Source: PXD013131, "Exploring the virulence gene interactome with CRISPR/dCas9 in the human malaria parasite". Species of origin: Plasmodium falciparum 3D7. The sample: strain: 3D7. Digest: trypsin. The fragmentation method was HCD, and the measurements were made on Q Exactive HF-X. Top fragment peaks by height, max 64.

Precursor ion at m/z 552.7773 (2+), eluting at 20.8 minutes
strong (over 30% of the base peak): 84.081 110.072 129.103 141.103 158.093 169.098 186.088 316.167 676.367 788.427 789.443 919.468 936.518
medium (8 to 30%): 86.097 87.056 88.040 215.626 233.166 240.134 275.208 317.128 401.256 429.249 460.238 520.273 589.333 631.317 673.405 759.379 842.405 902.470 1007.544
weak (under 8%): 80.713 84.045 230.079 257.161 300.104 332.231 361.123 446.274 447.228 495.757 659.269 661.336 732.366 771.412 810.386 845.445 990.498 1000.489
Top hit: NAMDNLNGKK
Estimated confidence: firm, 99%
Chemical formula: C44H77N15O16S; Calculated monoisotopic mass: 1103.5393 Da; Mass error: +0.6 ppm; Share of listed intensity explained: 45%; Bond coverage: 7 of 9; Protein match: Polyadenylate-binding protein (PF3D7_1224300, Q8I5H4); Taxon: Plasmodium falciparum; Neutral mass: 1103.540 Da; Order taken from the database: N5-L6
Peak labels: 84.081 (imm K-17), 86.097 (imm L/I), 87.056 (a1), 88.040 (imm D), 129.103 (y1-18), 158.093 (a2), 186.088 (b2), 275.208 (y2), 300.104 (b3-17), 317.128 (b3), 332.231 (y3), 429.249 (y4-17), 446.274 (y4), 460.238 (y8^2+), 495.757 (y9^2+), 673.405 (y6), 788.427 (y7), 919.468 (y8), 990.498 (y9)